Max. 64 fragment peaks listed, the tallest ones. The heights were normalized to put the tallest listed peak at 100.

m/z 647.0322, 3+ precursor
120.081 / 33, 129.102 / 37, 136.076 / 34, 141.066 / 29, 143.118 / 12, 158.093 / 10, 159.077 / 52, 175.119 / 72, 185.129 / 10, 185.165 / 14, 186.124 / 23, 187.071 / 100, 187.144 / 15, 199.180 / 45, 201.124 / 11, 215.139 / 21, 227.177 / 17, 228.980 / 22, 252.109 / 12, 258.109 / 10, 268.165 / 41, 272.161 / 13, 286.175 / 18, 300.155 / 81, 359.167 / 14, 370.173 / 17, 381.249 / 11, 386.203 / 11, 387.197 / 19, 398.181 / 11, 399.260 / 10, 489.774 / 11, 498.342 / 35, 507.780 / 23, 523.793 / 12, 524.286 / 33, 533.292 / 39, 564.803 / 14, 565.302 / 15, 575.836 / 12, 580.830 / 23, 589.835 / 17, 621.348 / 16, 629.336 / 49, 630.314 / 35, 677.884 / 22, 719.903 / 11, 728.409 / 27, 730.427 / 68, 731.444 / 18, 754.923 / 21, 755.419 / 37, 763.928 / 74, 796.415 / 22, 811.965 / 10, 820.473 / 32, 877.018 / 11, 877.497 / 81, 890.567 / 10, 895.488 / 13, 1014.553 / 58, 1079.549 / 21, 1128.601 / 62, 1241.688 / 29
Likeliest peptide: GELIATLLNHFTMPLIR (high, 99%)
Modifications: none
Chemical formula: C89H147N23O23S
Calculated mass: 1938.0761 Da
Error: -0.7 ppm
Share of listed intensity explained: 67%
Backbone bonds with an ion: 12 of 16
Annotated peaks:
- imm(F), 120.08
- y1-NH3, 158.09
- a2, 159.08
- y1, 175.12
- int IA, 185.13
- b2, 187.07
- int TL-CO, 187.14
- int LI-CO, 199.18
- int TL, 215.14
- int LI, 227.18
- int NH, 252.11
- int IAT-H2O, 268.17
- a3, 272.16
- int IAT, 286.18
- b3, 300.16
- int LIAT, 399.26
- y4, 498.34
- y8²⁺, 507.78
- y9²⁺, 564.80
- y9²⁺ iso1, 565.30
- y10²⁺, 621.35
- y11²⁺, 677.88
- y12-NH3²⁺, 719.90
- y12²⁺, 728.41
- y6, 730.43
- y13-H2O²⁺, 754.92
- y13-NH3²⁺, 755.42
- y13²⁺, 763.93
- y14-NH3²⁺, 811.97
- y14²⁺, 820.47
- y15²⁺, 877.02
- y7, 877.50
- y8, 1014.55
- y9, 1128.60
- y10, 1241.69

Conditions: Recorded for this sample: organism: Metallosphaera javensis; material: whole cells; treatment: none (host monoculture). Digestion protease: trypsin. Note that the data were acquired on Orbitrap Exploris 480 with HCD fragmentation.